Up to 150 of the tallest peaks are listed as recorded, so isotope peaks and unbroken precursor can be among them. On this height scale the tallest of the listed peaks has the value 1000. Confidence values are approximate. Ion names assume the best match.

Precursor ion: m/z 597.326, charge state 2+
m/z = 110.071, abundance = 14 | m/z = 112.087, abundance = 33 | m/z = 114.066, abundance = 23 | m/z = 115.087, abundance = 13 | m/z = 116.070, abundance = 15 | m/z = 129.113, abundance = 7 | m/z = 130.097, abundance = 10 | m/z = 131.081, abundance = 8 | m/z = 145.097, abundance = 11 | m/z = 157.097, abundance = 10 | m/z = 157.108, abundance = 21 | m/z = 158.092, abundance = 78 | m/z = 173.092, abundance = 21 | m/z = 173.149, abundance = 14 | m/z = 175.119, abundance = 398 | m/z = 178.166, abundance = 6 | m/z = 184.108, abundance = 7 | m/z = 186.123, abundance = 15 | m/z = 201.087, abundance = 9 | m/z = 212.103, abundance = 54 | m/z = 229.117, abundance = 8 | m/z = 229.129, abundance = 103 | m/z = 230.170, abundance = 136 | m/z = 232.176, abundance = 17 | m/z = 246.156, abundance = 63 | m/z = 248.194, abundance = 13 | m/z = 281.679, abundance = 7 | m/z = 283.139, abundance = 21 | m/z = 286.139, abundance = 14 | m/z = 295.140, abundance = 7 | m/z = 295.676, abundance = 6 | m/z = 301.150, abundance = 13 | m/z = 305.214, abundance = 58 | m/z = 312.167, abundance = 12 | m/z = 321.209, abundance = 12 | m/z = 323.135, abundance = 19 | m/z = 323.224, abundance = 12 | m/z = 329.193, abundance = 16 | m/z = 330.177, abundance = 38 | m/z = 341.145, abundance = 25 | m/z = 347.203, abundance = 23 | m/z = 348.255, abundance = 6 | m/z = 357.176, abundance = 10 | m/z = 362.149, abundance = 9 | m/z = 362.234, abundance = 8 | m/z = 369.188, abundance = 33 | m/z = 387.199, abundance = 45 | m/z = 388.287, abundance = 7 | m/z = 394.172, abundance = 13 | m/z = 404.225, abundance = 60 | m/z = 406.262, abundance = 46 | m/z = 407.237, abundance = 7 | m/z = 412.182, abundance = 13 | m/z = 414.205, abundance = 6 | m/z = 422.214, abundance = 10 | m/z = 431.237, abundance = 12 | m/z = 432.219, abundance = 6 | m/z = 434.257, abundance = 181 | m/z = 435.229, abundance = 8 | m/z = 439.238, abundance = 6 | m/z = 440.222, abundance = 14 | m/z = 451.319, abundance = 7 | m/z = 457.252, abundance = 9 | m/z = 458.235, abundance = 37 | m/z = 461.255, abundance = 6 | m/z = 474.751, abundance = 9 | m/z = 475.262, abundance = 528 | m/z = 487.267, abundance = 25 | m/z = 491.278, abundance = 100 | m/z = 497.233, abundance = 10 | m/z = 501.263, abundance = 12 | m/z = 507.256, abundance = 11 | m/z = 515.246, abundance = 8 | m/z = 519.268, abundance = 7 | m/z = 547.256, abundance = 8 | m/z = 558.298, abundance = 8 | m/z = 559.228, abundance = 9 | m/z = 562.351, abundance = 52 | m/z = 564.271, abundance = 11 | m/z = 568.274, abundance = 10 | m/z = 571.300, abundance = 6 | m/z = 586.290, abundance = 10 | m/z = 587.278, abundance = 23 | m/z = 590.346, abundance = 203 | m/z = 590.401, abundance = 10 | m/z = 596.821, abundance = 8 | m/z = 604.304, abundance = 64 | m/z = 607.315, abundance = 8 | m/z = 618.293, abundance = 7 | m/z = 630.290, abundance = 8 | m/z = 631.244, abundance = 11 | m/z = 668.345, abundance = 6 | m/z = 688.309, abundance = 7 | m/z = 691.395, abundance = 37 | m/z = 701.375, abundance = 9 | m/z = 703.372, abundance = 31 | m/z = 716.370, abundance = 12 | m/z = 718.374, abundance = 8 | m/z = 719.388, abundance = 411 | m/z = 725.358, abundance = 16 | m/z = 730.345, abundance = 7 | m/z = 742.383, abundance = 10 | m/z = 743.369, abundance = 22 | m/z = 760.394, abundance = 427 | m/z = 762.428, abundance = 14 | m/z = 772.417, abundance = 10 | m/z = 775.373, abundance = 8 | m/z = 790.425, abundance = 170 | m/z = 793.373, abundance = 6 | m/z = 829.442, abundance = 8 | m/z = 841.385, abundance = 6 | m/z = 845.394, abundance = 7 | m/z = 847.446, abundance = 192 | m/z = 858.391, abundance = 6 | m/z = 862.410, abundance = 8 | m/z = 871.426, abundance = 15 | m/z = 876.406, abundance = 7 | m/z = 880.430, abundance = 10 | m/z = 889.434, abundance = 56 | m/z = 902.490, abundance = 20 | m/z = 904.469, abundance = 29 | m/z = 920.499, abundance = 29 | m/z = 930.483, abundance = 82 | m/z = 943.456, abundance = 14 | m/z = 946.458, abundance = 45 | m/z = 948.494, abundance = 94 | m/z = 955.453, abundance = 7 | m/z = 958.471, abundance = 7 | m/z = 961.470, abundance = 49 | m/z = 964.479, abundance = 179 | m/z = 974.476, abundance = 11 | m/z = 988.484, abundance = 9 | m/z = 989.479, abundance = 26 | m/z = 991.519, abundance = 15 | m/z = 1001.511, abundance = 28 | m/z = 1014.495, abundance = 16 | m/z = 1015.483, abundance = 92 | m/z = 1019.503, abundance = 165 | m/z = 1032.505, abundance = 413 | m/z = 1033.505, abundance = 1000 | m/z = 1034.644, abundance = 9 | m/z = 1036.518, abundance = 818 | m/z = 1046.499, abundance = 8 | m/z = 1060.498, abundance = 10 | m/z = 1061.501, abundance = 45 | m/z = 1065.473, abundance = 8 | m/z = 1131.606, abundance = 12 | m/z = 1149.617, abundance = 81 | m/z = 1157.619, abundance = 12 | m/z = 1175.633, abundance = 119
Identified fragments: 112.087 immonium R-NH3 | 129.113 immonium R | 145.097 internal-TA-CO | 157.097 internal-GV | 157.108 y1-H2O | 158.092 y1-NH3 | 173.092 internal-TA | 175.119 y1 | 201.087 internal-EA | 229.117 internal-VE | 229.129 y2-NH3 | 246.156 y2 | 286.139 internal-GVE | 301.150 internal-AGTA | 305.214 cleaved tag | 329.193 y3-H2O | 330.177 y3-NH3 | 347.203 y3 | 357.176 internal-GVEA | 387.199 y4-NH3 | 404.225 y4 | 406.262 a1 | 434.257 b1 | 457.252 y5-H2O | 458.235 y5-NH3 | 475.262 y5 | 491.278 b2 | 562.351 a3 | 586.290 y6-H2O | 587.278 y6-NH3 | 590.346 b3 | 604.304 y6 | 691.395 a4 | 701.375 b4-H2O | 703.372 y7 | 719.388 b4 | 742.383 y8-H2O | 743.369 y8-NH3 | 760.394 y8 | 762.428 a5 | 772.417 b5-H2O | 790.425 b5 | 829.442 b6-H2O | 847.446 b6 | 920.499 a7 | 930.483 b7-H2O | 948.494 b7
Best hit: (+304.21)-EGVEAGTAR (0.99)
Formula: C43[13C]7H85N13[15N]2O18
Monoisotopic mass: 1192.6373 Da
Cleavages seen: 8 of 8
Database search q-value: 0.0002
Protein match: Synemin (Synm, Q70IV5)
Neutral mass: 1192.637 Da
Order not shown by the fragments: none

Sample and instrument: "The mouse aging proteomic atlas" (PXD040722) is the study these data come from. Species: Mus musculus. The sample: strain: C57BL/6J; genotype: wild type; mixed in run: ages 6, 15, 24 and 30 months. Digest: trypsin. The peptides were measured on Orbitrap Fusion Lumos.